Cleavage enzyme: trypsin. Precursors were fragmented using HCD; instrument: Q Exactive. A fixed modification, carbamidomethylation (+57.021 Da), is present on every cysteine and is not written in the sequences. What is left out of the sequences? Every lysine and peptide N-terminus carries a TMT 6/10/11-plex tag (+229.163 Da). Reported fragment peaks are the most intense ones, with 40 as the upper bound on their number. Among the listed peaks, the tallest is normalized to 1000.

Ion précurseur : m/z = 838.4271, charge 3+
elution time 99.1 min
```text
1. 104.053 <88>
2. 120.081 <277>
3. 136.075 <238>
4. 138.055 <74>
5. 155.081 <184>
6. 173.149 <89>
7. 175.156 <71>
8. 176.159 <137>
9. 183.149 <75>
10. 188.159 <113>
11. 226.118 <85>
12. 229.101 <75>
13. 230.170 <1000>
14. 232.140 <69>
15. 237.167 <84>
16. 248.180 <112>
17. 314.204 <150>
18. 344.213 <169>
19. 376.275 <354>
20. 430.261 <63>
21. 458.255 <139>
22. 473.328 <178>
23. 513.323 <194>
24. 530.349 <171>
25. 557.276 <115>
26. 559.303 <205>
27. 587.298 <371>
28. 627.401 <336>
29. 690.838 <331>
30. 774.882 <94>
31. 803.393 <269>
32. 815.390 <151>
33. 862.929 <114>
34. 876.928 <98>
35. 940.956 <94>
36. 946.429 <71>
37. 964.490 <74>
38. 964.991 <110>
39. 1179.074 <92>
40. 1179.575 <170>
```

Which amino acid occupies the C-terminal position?
Lysine, i.e. K.

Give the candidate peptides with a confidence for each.
NNEPMMYTYDEYKK [very strong]

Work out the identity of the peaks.
ion	m/z
imm(M)	104.053
imm(Y)	136.075
cleaved tag	230.170
b1	344.213
y1	376.275
a2	430.261
b2	458.255
y4^2+	513.323
a3	559.303
b3	587.298
b5	815.390
b6	946.429

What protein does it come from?
Collagen alpha-1(VIII) chain (Col8a1, Q00780), residues 681 to 694.

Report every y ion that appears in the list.
y1 and y4.